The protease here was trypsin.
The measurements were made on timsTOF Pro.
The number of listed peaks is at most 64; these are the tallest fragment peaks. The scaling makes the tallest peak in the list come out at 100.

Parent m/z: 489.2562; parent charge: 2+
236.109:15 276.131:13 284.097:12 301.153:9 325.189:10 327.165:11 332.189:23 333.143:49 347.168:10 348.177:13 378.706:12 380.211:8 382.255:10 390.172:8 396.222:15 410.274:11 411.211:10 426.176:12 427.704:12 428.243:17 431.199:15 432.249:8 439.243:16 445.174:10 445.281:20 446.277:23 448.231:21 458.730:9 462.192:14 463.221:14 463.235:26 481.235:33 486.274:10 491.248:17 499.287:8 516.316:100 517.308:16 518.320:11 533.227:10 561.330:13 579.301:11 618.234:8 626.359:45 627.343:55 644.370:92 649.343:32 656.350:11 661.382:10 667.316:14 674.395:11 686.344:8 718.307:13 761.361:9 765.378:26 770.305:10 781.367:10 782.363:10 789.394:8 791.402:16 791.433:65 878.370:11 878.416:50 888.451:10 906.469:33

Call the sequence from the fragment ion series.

With m/z 489.2562 and charge 2+, the precursor has a neutral mass of 976.498 Da.

y ions: C-terminus first, starting mass water plus a proton (19.018):
y? 332.189: +313.171 = a gap of unknown composition
y? 445.281: +113.092 = L/I
y? 516.316: +71.035 = A
y? 644.370: +128.054 = Q
y? 791.433: +147.063 = F
y? 906.469: +115.036 = D
Whole peptide (MH+) minus the last y ion: 71.04 = A

b-ion ladder, read starting at the N-terminus, from a single proton (1.007):
b? 462.192: +461.185 = a gap of unknown composition
b? 533.227: +71.035 = A

The steps fix ADFQAL(313.171 Da), where a mass stands for residues that they leave open. L = Leu or Ile.

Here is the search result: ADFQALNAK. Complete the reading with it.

NAK accounts for the 313.171 gap (calc. 313.175).
Whole peptide: calculated 976.498 Da, measured 976.498.

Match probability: 0.99
Peak annotations:
516.316  y5
644.370  y6
791.433  y7
627.343  y6-NH3
906.469  y8
332.189  y3
445.281  y4
428.243  y4-NH3
396.222  y7²⁺
462.192  b4
888.451  y8-H2O
347.168  int. FQA
533.227  b5
445.174  b4-NH3
499.287  y5-NH3